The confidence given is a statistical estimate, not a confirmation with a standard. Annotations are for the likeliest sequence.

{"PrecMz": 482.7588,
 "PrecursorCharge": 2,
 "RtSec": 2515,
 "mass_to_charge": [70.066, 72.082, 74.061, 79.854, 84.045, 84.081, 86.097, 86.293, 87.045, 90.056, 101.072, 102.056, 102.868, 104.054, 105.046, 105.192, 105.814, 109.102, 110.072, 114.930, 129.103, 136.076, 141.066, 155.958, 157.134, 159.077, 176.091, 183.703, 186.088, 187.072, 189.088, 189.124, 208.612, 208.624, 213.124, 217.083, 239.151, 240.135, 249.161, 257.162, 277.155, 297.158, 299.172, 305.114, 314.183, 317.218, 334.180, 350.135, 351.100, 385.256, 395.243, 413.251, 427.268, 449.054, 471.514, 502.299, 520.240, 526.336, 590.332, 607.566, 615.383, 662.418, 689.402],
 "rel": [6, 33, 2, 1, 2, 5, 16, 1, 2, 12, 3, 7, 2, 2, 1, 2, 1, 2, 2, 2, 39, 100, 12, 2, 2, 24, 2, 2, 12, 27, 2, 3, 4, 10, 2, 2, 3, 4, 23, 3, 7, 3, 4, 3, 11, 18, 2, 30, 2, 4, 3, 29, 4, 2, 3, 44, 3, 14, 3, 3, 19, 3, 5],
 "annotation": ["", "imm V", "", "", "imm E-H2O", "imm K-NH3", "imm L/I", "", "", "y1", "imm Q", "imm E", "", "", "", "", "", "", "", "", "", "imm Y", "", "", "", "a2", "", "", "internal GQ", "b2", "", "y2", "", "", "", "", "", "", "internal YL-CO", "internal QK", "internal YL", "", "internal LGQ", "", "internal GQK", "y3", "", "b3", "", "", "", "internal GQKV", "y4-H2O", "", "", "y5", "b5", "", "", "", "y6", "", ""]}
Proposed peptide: GEYLGQKVA
Conf.: 0.99
Modified residues: none; Monoisotopic mass: 963.5025 Da; Precursor mass error: +0.5 ppm; Share of listed intensity explained: 73%; Bond coverage: 7 of 8; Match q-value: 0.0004; Protein match: Megakaryocyte-associated tyrosine-protein kinase (MATK, P42679); Species: Homo sapiens; Neutral mass: 963.503 Da

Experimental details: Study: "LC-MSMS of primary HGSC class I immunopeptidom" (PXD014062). Sample from Homo sapiens. Survey of the MHC class I immunopeptidome of primary high-grade serous ovarian cancer tumors to find tumor-specific antigens, including those from non-exonic and aberrantly expressed sequences. Each tumor was analysed separately, with some tumors injected twice; there are no treatment or control groups. Sample details: material: ovarian tumor tissue; clinical group: high-grade serous ovarian carcinoma; extract: MHC class I immunoprecipitated peptides (W6/32). The workflow contained no protease digestion step. Which instrument? Q Exactive HF.